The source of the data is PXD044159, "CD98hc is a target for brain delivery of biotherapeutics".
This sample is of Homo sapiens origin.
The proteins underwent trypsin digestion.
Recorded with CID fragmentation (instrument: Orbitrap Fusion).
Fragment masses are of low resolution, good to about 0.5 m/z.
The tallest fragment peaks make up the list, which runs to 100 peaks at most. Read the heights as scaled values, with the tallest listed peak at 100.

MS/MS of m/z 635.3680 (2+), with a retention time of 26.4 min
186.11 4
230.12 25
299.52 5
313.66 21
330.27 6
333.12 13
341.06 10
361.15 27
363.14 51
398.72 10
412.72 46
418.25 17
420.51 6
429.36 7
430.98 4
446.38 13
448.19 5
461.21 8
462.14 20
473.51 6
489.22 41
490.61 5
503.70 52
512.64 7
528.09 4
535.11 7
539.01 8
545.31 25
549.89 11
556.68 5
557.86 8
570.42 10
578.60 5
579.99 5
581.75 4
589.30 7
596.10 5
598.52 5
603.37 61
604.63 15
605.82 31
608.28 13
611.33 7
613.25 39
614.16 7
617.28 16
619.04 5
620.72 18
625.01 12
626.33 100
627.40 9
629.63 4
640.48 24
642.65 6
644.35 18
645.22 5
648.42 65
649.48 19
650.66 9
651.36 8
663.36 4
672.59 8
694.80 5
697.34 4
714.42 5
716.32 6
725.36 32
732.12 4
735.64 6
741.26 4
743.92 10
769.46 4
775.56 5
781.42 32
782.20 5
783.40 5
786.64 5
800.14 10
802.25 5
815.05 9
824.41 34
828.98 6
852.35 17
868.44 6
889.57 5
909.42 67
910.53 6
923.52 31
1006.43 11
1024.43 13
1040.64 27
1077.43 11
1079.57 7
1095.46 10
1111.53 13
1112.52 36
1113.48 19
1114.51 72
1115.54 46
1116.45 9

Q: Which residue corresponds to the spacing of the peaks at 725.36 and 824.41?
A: With a residue mass of 99.07, valine (V) matches the gap of 99.05.

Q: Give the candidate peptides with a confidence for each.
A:
1) [+229.1629]-MGAHVVVTAR: high

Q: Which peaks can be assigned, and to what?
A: a1 at 333.12 | b1 at 361.15 | b5^2 at 363.14 | b6^2 at 412.72 | b2 at 418.25 | y4 or y9-H2O^2 at 446.38 | a3 at 461.21 | b3 at 489.22 | y5 at 545.31 | b4-H2O at 608.28 | y6 at 644.35 | y6 iso1 at 645.22 | a5 at 697.34 | b5 at 725.36 | y7 at 781.42 | b6 at 824.41 | y8 at 852.35 | y9 at 909.42 | y9 iso1 at 910.53 | b7 at 923.52 | b8 at 1024.43 | b9 at 1095.46

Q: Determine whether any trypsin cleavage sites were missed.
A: The peptide contains none.